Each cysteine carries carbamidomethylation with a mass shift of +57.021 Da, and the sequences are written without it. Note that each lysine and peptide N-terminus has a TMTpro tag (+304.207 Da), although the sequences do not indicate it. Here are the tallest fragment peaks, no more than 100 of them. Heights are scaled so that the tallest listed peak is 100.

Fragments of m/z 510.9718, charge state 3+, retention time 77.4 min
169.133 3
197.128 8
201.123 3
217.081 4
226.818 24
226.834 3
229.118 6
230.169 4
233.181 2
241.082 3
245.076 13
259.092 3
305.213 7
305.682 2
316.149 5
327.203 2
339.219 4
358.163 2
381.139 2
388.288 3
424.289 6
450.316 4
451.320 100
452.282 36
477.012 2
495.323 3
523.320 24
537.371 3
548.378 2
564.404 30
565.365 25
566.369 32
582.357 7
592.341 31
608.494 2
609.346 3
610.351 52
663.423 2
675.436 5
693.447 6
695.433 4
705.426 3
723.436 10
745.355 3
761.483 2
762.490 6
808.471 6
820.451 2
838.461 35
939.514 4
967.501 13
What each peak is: 451.320 [y1 +K], 564.404 [y2 +L], 693.447 [y3 +E], 808.471 [y4 +D], 452.282 [b1 +F], 523.320 [b2 +A], 610.351 [b3 +S], 723.436 [b4 +L], 838.461 [b5 +D], 967.501 [b6 +E], 675.436 [y3-H2O], 592.341 [b3-H2O], 705.426 [b4-H2O], 820.451 [b5-H2O], 424.289 [a1], 495.323 [a2], 582.357 [a3], 939.514 [a6], 201.123 [internal-SL], 217.081 [internal-DE-CO], 229.118 [internal-LD], 245.076 [internal-DE], 316.149 [internal-SLD], 358.163 [internal-LDE], 305.213 [whole tag]
Call: FASLDELK (0.99)
Monoisotopic mass: 1529.8950 Da | Intensity explained: 73% | Order taken from the database: none

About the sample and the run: The digestion used trypsin. The spectra were recorded on Orbitrap Fusion Lumos.